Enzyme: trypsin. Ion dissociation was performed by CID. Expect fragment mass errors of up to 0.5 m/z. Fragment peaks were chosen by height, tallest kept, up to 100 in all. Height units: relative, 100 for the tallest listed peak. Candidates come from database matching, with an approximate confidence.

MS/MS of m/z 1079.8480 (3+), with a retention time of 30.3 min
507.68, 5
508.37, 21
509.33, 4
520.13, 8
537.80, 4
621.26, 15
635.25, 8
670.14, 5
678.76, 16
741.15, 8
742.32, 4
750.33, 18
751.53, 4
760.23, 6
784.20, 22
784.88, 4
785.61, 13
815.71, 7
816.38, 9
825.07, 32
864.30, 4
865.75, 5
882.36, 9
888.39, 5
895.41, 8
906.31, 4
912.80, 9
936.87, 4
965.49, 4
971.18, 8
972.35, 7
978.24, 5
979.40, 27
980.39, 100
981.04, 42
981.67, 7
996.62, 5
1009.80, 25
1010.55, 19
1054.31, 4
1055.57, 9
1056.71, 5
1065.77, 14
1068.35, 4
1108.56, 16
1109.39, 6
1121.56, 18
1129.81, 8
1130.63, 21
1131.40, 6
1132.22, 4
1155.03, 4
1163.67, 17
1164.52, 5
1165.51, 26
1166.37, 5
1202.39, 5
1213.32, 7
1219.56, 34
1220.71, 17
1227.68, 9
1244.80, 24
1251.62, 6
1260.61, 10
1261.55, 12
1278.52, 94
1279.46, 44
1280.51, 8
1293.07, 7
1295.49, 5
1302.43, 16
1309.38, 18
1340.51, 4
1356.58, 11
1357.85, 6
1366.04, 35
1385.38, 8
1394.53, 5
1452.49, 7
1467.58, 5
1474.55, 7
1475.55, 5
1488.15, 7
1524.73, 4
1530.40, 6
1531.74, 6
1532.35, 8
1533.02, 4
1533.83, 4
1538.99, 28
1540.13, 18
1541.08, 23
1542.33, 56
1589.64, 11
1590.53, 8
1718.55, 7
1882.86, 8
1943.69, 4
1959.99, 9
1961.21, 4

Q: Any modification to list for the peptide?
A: Yes, it carries an iTRAQ 8-plex tag on the N-terminus, carbamidomethylation on C17 and an iTRAQ 8-plex tag on K22.

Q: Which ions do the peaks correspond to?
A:
508.37 y2 +GK[+304.2054]
621.26 y3 +L
1219.56 y7
678.76 y8++ +H
825.07 y10++ +EY
882.36 y11++ +D
1959.99 y13 +PV
980.39 y13++
1065.77 y15++ +GI
1244.80 y18++ +NDE
1302.43 y19++ +D
520.13 b2 +[+304.2054]-TN
635.25 b3 +D
750.33 b4 +D
864.30 b5 +N
979.40 b6 +D
1108.56 b7 +E
1165.51 b8 +G
1278.52 b9 +I
1474.55 b11 +PV
1589.64 b12 +D
1009.80 b15++ +EYH
1163.67 b17++ +FC[+57.0215]
1227.68 b18++ +Q
1309.38 b19++ +Y
1366.04 b20++ +L
895.41 y5-NH3
1055.57 y6-NH3
1293.07 y19-H2O++
1260.61 b9-H2O
1261.55 b9-NH3
1356.58 y8 or b20-H2O++
509.33 y2 M+1
1056.71 y6-NH3 M+1
1109.39 b7 M+1
1166.37 b8 M+1
1220.71 y7 M+1
1279.46 b9 M+1
1475.55 b11 M+1
1590.53 b12 M+1

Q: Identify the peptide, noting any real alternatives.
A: [+304.2054]-TNDDNDEGIPVDEYHFC[+57.0215]QYLGK[+304.2054] 99%

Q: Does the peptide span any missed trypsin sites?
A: There are none.

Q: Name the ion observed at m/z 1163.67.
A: m/z 1163.67 is identified as b17++, representing the first 17 residues (TNDDNDEGIPVDEYHFC), charge 2+.